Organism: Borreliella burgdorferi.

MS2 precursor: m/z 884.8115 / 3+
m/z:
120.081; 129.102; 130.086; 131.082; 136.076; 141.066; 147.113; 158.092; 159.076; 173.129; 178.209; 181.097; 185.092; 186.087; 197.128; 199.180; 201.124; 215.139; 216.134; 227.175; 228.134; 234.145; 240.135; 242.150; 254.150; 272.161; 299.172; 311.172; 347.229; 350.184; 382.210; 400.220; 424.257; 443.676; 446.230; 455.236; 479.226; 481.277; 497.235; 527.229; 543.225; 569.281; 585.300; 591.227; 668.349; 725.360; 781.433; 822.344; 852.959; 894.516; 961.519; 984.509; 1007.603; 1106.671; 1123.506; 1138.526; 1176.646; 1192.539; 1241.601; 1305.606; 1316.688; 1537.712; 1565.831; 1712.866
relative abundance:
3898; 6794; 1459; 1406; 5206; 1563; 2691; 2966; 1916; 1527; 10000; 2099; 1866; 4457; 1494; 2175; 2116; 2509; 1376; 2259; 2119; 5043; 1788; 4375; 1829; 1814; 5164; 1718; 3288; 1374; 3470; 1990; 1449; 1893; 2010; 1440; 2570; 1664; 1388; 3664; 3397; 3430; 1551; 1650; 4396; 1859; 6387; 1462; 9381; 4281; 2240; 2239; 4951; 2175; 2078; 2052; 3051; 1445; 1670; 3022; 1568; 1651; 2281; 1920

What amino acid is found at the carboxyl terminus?
Lysine (K).

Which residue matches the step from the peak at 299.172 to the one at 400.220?
For a gap of 101.048, the match is threonine (T), with residue mass 101.048.

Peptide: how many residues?
Residue count: 25.

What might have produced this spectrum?
* NALTVGIGTIM(ox)DSQEVLIIVNGHNK | 0.90

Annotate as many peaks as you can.
y1 +K at 147.113, y2 2+ +N at 131.082, y4 +GH at 455.236, y5 +N at 569.281, y6 +V at 668.349, y7 +I at 781.433, y8 +I at 894.516, y9 +L at 1007.603, y10 +V at 1106.671, y14 at 1565.831, y15 +M(ox) at 1712.866, b2 +NA at 186.087, b3 +L at 299.172, b4 +T at 400.220, y1-H2O at 129.102, y1-NH3 at 130.086, b4-H2O at 382.210, b5-H2O at 481.277, a2 at 158.092, int GIG at 228.134, int IGT-H2O at 254.150, int IGT at 272.161

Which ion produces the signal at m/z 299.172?
At m/z 299.172 the ion is b3, which denotes the first 3 residues (NAL), charge 1+.

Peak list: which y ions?
y1, y2, y4, y5, y6, y7, y8, y9, y10, y14 and y15.

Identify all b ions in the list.
b2, b3 and b4.